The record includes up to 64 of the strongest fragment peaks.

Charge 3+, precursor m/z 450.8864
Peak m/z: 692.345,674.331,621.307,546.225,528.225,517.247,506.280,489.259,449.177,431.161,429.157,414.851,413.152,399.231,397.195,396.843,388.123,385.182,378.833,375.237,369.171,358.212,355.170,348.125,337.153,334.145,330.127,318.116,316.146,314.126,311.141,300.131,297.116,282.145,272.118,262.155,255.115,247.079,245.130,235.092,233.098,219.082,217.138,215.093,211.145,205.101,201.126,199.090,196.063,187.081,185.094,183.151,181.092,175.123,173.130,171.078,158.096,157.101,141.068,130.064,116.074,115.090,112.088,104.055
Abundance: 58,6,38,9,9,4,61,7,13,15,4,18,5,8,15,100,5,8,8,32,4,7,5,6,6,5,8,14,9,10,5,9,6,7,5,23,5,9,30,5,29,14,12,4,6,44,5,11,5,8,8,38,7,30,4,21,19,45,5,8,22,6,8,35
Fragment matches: 104.055 is imm M, 112.088 is imm R-NH3, 158.096 is y1-NH3, 173.130 is LS-CO internal, 175.123 is y1, 183.151 is PI-CO internal, 201.126 is LS internal, 205.101 is a2, 211.145 is PI internal, 219.082 is DM-CO internal, 233.098 is b2, 245.130 is y4-NH3++, 247.079 is DM internal, 262.155 is y2, 318.116 is ADM internal, 334.145 is b3, 348.125 is MTD internal, 358.212 is y3-NH3, 375.237 is y3, 431.161 is b4-H2O, 449.177 is b4, 489.259 is y4-NH3, 506.280 is y4, 528.225 is b5-H2O, 546.225 is b5, 621.307 is y5, 674.331 is y6-H2O, 692.345 is y6
Putative peptide: TMTDPIADMLSR
Chance of being right: 99%
Molecular formula: C55H95N15O20S2
Monoisotopic mass: 1349.6319 Da
Precursor mass error: +4.0 ppm
Intensity explained: 58%
Protein: Small ribosomal subunit protein uS8 (rpsH, Q8NSX8)
Protein positions: 2-13
Species: Corynebacterium glutamicum
Measured neutral mass: 1349.637 Da

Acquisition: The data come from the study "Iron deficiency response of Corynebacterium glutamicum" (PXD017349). The sample was taken from Corynebacterium glutamicum ATCC 13032. Sample conditions: strain: ATCC 13032; genotype: wild type; material: cells; medium: glucose minimal medium; time: late exponential phase; treatment: regular iron; dose: 36 µM iron. The proteins underwent trypsin digestion. MS used: TripleTOF 6600.